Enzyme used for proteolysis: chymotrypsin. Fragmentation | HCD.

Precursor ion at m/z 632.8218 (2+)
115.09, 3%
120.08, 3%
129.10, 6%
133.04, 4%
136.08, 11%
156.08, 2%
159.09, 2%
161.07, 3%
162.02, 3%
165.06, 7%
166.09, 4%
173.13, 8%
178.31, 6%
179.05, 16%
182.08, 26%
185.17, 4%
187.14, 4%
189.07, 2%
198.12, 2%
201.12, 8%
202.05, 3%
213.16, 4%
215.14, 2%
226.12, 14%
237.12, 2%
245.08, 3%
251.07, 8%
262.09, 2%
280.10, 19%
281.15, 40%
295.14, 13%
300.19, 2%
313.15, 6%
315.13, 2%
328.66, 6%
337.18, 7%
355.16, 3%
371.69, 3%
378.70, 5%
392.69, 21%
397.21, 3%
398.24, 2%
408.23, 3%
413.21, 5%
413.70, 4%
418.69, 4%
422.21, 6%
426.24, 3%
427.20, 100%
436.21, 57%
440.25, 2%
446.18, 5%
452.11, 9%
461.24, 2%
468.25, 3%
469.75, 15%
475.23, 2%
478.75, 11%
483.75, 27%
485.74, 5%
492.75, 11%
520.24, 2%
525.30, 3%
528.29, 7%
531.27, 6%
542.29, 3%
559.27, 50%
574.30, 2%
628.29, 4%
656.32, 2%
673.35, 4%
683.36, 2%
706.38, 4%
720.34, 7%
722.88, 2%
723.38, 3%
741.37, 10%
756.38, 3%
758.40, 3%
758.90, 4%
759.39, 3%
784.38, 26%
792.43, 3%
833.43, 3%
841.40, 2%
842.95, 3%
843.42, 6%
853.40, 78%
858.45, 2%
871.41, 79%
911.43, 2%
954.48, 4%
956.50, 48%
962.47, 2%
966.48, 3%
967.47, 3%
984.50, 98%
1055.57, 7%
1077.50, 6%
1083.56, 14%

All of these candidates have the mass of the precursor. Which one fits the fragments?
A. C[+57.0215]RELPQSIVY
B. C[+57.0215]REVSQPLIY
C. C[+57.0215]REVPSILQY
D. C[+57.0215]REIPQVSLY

A.

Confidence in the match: 0.99
What each peak is:
ion	m/z
y1	182.08
y2	281.15
y6	706.38
b3	446.18
b4	559.27
b5	656.32
b5^2+	328.66
b6	784.38
b6^2+	392.69
b7	871.41
b7^2+	436.21
b8	984.50
b8^2+	492.75
b9	1083.56
b9^2+	542.29
b7-H2O	853.40
b7-H2O^2+	427.20
b8-H2O	966.48
b8-NH3	967.47
b8-H2O^2+	483.75
a1	133.04
a4	531.27
a6	756.38
a7	843.42
a8	956.50
a9	1055.57
internal SI-CO	173.13
internal IV-CO	185.17
internal PQ-CO	198.12
internal SI	201.12
internal IV	213.16
internal PQ	226.12
internal PQS-H2O	295.14
internal SIV	300.19
internal PQS	313.15
internal LPQS	426.24
internal ELPQ	468.25
internal PQSIV	525.30
imm(Y)	136.08